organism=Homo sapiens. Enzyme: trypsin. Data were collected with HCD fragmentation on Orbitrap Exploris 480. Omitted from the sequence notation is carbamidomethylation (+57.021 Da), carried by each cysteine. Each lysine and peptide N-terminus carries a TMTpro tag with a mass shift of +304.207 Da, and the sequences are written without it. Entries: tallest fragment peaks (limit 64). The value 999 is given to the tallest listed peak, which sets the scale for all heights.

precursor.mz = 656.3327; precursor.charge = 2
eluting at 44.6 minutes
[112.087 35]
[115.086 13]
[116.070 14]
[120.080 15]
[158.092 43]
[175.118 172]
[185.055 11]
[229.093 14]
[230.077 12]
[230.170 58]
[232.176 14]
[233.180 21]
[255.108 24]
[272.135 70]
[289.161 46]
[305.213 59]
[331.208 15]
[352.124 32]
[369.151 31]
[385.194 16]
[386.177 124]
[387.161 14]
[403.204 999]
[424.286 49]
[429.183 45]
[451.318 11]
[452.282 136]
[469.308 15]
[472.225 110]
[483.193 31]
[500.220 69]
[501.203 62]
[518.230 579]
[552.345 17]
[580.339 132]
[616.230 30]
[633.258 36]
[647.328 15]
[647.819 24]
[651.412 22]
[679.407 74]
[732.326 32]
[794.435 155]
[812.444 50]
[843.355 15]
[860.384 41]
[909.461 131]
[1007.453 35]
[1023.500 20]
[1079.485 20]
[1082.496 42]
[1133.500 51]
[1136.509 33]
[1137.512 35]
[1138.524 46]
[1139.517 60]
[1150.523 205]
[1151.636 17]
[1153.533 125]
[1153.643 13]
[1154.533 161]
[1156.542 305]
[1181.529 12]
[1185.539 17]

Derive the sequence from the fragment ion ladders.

The precursor at m/z 656.3327 with charge 2+ has a neutral mass of 1310.651 Da.

The y ladder begins at 19.018 (water plus a proton) and is read from the C-terminus:
y1 175.118: +156.100 = R
y2 289.161: +114.043 = N
y3 403.204: +114.043 = N
y4 518.230: +115.026 = a gap consistent with D
y5 633.258: +115.028 = D
y6 732.326: +99.068 = V
y7 860.384: +128.058 = Q
What remains between the final y ion and the whole peptide (MH+)? 451.27 = F with the terminal +304.21

From a start of one proton (1.007), the b ions read from the N-terminal end:
b1 452.282: +451.275 = F with the terminal +304.21
b2 580.339: +128.057 = Q
b3 679.407: +99.068 = V
b4 794.435: +115.028 = D
b5 909.461: +115.026 = a gap consistent with D
b6 1023.500: +114.039 = N
Last b ion to MH+ minus water: 270.15 = a gap that fits N + R (order open)

These singly charged ions give only part of the sequence: FQVD<gap 115.026>NNR.

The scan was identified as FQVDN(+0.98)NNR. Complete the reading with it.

115.026: N(+0.98), 115.027 by calculation
The peptide's calculated mass is 1310.654 Da.

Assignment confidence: firm
Labelled peaks: 403.20 (y3), 518.23 (y4), 175.12 (y1), 794.44 (b4), 452.28 (b1), 580.34 (b2), 909.46 (b5), 386.18 (y3-NH3), 679.41 (b3), 272.14 (y2-NH3), 500.22 (y4-H2O), 501.20 (y4-NH3), 305.21 (whole tag), 424.29 (a1), 289.16 (y2), 158.09 (y1-NH3), 860.38 (y7), 633.26 (y5), 112.09 (R-NH3 immonium), 732.33 (y6), 616.23 (y5-NH3), 647.82 (precursor-NH3²⁺), 651.41 (a3), 1023.50 (b6), 552.35 (a2), 385.19 (y3-H2O), 843.36 (y7-NH3), 120.08 (F immonium), 647.33 (precursor-H2O²⁺), 229.09 (int NN), 230.08 (int N(+0.98)N)